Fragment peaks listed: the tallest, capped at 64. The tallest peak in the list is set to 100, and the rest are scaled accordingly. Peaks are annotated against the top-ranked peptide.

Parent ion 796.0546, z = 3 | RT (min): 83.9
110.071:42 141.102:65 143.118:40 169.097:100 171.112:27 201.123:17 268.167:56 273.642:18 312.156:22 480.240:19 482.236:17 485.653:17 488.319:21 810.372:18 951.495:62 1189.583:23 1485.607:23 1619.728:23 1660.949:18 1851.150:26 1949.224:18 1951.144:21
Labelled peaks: 488.319 y_4 | 951.495 y_8 | 1189.583 y_10 +TH | 1619.728 y_14 | 810.372 y_14^2 | 171.112 b_2 +VA | 268.167 b_3 +P | 143.118 a_2 | 141.102 internal AP-CO | 169.097 internal AP | 201.123 internal TV | 110.071 immonium H
Peptide call: VAPAVETVADDETHGSTW(diox)ISLR
Certainty: 0.35

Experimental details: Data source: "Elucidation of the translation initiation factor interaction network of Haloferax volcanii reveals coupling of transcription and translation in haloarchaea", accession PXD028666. This one is from Haloferax volcanii. Peptides were produced with trypsin as the protease. Spectra from LTQ Orbitrap Velos, fragmentation method HCD.